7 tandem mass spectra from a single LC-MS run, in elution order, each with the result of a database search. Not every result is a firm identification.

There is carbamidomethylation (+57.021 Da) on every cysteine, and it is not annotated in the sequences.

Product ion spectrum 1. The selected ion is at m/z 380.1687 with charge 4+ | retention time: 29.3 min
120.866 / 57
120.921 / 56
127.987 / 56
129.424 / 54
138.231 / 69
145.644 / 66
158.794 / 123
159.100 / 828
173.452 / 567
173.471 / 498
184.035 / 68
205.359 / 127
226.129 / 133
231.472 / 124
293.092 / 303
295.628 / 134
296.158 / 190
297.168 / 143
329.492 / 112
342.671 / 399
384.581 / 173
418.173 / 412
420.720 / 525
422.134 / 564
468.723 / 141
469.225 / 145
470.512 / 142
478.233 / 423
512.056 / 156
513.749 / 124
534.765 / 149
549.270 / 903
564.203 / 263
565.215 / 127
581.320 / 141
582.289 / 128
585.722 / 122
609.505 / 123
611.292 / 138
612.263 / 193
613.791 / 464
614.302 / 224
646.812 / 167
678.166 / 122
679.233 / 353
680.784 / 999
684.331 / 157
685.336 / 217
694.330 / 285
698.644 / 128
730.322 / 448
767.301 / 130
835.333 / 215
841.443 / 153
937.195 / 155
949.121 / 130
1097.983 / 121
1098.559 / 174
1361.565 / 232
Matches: {"DCEAADRQPYHR": 0.99}
Modified residues: only the fixed ones | Order not shown by the fragments: D1-C2, Q8-Y10
Peaks accounted for: 159.10: z1 +R, 296.16: z2 +H, 684.33: z5 +QPY, 342.67: z5++, 420.72: z6++ +R, 478.23: z7++ +D, 513.75: z8++ +A, 549.27: z9++ +A, 613.79: z10++ +E, 293.09: c2 +DC, 422.13: c3 +E, 564.20: c5 +AA, 679.23: c6 +D, 835.33: c7 +R, 418.17: c7++, 612.26: c10++ +QPY, 680.78: c11++ +H, 297.17: z2+H, 685.34: z5+H, 841.44: z6+H

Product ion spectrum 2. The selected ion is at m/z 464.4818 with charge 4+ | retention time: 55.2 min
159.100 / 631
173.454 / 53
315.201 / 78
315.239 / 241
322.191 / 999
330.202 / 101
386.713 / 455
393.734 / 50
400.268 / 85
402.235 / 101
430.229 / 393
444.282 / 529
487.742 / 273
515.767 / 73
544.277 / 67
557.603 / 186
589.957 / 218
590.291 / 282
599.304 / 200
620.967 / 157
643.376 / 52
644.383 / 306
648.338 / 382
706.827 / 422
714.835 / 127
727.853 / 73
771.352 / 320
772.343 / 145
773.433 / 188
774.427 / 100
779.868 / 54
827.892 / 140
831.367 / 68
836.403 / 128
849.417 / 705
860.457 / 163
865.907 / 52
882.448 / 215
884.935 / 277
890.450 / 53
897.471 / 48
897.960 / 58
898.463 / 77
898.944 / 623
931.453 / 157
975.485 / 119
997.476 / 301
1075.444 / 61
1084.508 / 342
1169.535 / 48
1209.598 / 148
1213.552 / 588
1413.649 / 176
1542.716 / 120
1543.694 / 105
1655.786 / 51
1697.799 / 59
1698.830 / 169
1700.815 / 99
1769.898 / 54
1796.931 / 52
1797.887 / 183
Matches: {"ALLEM[+15.9949]GHPDSEQISRR": 0.99}
Modified residues: oxidation on M5 | Order not shown by the fragments: M5-G6, H7-P8, Q12-I13
Peaks accounted for: 159.10: z1 +R, 315.20: z2 +R, 402.24: z3 +S, 643.38: z5 +QI, 322.19: z5++, 386.71: z6++ +E, 430.23: z7++ +S, 487.74: z8++ +D, 706.83: z12++, 827.89: z14++ +LE, 589.96: z15+++ +L, 315.24: c3 +ALL, 444.28: c4 +E, 648.34: c6 +M[+15.9949]G, 882.45: c8 +HP, 997.48: c9 +D, 1084.51: c10 +S, 1213.55: c11 +E, 727.85: c13++ +QI, 849.42: c15++ +SR, 644.38: z5+H, 860.46: z7+H, 975.49: z8+H, 1209.60: z10+H, 1413.65: z12+H, 1655.79: z14+H, 590.29: z15+++ isotope

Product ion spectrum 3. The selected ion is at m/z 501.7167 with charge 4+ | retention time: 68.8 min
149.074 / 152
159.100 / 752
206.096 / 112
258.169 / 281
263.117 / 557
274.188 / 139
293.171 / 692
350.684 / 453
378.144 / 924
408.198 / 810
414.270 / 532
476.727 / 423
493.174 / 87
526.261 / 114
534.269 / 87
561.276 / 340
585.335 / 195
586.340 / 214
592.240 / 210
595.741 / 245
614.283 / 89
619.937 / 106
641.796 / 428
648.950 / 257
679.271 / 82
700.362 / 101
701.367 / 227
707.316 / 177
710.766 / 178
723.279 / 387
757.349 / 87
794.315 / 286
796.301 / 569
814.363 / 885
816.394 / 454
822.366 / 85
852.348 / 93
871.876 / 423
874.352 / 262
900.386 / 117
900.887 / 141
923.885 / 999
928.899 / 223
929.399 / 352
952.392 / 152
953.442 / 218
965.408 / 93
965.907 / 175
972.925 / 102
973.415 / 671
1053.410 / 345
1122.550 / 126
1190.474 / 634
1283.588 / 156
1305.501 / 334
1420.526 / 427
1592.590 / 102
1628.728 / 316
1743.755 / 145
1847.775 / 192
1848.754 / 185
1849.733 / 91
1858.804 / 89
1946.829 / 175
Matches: {"MGGDDVMACVHDDNGRVR": 0.99}
Modified residues: only the fixed ones | Order not shown by the fragments: N14-G15
Peaks accounted for: 274.19: y2 +VR, 159.10: z1 +R, 258.17: z2 +V, 414.27: z3 +R, 585.34: z5 +NG, 293.17: z5++, 700.36: z6 +D, 350.68: z6++, 408.20: z7++ +D, 476.73: z8++ +H, 526.26: z9++ +V, 641.80: z11++ +AC, 707.32: z12++ +M, 814.36: z14++ +DV, 871.88: z15++ +D, 900.39: z16++ +G, 928.90: z17++ +G, 149.07: c1 +M, 206.10: c2 +G, 263.12: c3 +G, 378.14: c4 +D, 493.17: c5 +D, 592.24: c6 +V, 723.28: c7 +M, 794.32: c8 +A, 1053.41: c10 +CV, 1190.47: c11 +H, 595.74: c11++, 1305.50: c12 +D, 1420.53: c13 +D, 710.77: c13++, 796.30: c15++ +NG, 874.35: c16++ +R, 923.89: c17++ +V, 586.34: z5+H, 701.37: z6+H, 816.39: z7+H, 1283.59: z11+H, 1628.73: z14+H, 1743.76: z15+H, 900.89: z16++ isotope, 929.40: z17++ isotope

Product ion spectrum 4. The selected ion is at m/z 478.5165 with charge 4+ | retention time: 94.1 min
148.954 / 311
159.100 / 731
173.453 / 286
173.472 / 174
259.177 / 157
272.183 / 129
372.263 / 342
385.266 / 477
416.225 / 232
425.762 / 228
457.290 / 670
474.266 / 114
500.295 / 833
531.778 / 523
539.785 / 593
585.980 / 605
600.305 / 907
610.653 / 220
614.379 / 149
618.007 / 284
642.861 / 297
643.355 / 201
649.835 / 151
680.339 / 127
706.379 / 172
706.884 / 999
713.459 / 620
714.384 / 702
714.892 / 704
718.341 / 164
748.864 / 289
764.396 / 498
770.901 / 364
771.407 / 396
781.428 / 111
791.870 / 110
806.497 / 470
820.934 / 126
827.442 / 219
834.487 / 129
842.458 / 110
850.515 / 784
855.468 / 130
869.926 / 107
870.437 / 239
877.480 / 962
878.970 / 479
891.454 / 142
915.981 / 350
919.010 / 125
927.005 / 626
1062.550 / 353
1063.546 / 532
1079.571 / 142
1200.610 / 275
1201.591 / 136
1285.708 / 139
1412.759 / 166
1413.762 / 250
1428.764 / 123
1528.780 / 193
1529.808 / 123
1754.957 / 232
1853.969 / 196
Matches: {"QILEIVHEPAHQDILR": 0.99}
Modified residues: none | Order not shown by the fragments: Q1-I2, E8-H11
Peaks accounted for: 781.43: y6, 159.10: z1 +R, 272.18: z2 +L, 385.27: z3 +I, 500.30: z4 +D, 1062.55: z9, 531.78: z9++, 600.31: z10++ +H, 649.84: z11++ +V, 706.38: z12++ +I, 770.90: z13++ +E, 827.44: z14++ +L, 259.18: c2 +QI, 372.26: c3 +L, 614.38: c5 +EI, 713.46: c6 +V, 850.52: c7 +H, 425.76: c7++, 642.86: c11++, 1412.76: c12 +Q, 706.88: c12++, 764.40: c13++ +D, 820.93: c14++ +I, 877.48: c15++ +L, 1063.55: z9+H, 1200.61: z10+H, 771.41: z13++ isotope, 1413.76: c12 isotope

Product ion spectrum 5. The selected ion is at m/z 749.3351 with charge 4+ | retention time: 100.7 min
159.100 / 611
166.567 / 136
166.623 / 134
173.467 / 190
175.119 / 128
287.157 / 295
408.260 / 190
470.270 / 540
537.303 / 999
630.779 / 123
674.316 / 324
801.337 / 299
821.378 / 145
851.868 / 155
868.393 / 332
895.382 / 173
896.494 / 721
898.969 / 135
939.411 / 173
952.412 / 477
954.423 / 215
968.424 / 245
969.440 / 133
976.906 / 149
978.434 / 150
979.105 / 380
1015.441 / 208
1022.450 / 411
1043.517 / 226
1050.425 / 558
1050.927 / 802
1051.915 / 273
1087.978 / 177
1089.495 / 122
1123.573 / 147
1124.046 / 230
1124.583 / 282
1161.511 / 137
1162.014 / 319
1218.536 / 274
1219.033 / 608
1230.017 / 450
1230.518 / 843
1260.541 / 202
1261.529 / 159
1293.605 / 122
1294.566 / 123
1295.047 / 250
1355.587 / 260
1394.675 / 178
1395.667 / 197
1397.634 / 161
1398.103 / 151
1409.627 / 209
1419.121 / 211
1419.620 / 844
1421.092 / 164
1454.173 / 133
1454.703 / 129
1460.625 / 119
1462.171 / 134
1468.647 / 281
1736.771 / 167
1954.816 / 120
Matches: {"YKVEYPVM[+15.9949]YSTDPENGHMFNCIQR": 0.99}
Modified residues: oxidation on M8 | Order not shown by the fragments: Y1-V3, Y5-V7, D12-E14, N15-G16, C21-I22
Peaks accounted for: 175.12: y1 +R, 159.10: z1 +R, 287.16: z2 +Q, 674.32: z5 +NCI, 821.38: z6 +F, 952.41: z7 +M, 1089.50: z8 +H, 1260.54: z10 +NG, 630.78: z10++, 801.34: z13++ +DPE, 851.87: z14++ +T, 895.38: z15++ +S, 976.91: z16++ +Y, 1050.43: z17++ +M[+15.9949], 1230.02: z20++ +YPV, 1294.57: z21++ +E, 408.26: c3 +YKV, 537.30: c4 +E, 896.49: c7 +YPV, 1043.52: c8 +M[+15.9949], 1293.61: c10 +YS, 1394.68: c11 +T, 868.39: c14++ +DPE, 1022.45: c17++ +NGH, 1087.98: c18++ +M, 1161.51: c19++ +F, 1218.54: c20++ +N, 1419.12: c23++ +CIQ, 1050.93: z17++ isotope, 1162.01: c19++ isotope, 1219.03: c20++ isotope, 1230.52: z20++ isotope, 1395.67: c11 isotope

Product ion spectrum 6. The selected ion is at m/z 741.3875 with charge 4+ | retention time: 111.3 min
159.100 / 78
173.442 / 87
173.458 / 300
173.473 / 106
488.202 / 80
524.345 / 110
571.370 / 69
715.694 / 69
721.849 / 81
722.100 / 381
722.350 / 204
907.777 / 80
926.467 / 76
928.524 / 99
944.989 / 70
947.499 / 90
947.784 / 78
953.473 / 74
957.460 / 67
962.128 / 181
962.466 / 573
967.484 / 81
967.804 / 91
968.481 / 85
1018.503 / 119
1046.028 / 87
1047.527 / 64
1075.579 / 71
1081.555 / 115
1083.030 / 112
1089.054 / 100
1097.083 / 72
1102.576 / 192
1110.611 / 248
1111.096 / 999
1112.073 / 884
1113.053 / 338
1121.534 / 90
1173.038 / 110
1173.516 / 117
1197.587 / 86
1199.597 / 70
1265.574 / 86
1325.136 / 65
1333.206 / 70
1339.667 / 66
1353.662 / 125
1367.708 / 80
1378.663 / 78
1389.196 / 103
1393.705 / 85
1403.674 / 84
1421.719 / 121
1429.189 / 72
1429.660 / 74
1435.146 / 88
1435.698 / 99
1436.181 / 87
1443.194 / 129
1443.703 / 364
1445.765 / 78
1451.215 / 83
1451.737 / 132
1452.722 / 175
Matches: {"GLNRIQTQM[+15.9949]DVVNAFQSGSSIQGALRR": 0.60, "anything else": 0.40}
Peaks accounted for: 159.10: z1 +R, 944.99: z18++, 1018.50: z19++ +M[+15.9949], 571.37: c5, 928.52: c8 +QTQ, 1075.58: c9 +M[+15.9949], 968.48: c17++

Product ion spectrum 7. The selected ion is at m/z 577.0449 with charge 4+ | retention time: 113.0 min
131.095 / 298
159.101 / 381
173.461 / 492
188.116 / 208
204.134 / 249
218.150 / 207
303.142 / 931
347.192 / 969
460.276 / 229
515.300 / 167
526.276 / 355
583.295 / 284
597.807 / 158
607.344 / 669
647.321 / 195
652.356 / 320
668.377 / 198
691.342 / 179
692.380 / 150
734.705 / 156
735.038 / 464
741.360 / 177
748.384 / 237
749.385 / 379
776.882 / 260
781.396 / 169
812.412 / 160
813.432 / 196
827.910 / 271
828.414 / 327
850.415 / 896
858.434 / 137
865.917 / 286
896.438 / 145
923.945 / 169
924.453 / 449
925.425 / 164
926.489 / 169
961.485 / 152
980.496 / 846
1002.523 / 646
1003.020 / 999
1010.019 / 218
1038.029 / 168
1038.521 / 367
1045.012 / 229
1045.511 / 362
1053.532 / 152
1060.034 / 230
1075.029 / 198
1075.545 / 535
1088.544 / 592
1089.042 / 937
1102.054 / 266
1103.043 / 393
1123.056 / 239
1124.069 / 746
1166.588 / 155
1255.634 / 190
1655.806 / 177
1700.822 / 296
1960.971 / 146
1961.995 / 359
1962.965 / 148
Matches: {"SLELFFATSQNNREHLVDGK": 0.99}
Modified residues: none | Order not shown by the fragments: N12-R13, L16-V17
Peaks accounted for: 204.13: y2 +GK, 131.10: z1 +K, 188.12: z2 +G, 303.14: z3 +D, 515.30: z5 +LV, 652.36: z6 +H, 781.40: z7 +E, 526.28: z9++ +NR, 583.30: z10++ +N, 647.32: z11++ +Q, 741.36: z13++ +TS, 776.88: z14++ +A, 850.42: z15++ +F, 923.95: z16++ +F, 980.50: z17++ +L, 1045.01: z18++ +E, 734.71: z19+++ +L, 218.15: c2 +SL, 347.19: c3 +E, 460.28: c4 +L, 607.34: c5 +F, 926.49: c8 +FAT, 1255.63: c11 +SQN, 827.91: c14++ +NRE, 896.44: c15++ +H, 1002.52: c17++ +LV, 1060.03: c18++ +D, 1088.54: c19++ +G, 1166.59: z10+H, 1700.82: z15+H, 828.41: c14++ isotope, 1003.02: c17++ isotope, 1045.51: z18++ isotope, 1089.04: c19++ isotope

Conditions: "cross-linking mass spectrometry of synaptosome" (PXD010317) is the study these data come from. Sampled organism(s): Mus musculus. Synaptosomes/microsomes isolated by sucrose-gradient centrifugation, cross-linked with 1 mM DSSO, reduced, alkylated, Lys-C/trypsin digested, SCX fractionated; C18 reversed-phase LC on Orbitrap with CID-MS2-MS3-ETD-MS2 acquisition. The sample: run type: fraction series; strain: C57BL/6; material: hippocampus; extract: synaptosome fraction; treatment: DSSO cross-linking; fraction: SCX fraction 18. The peptides come from proteins digested with trypsin. Measured on LTQ Orbitrap Elite (ETD).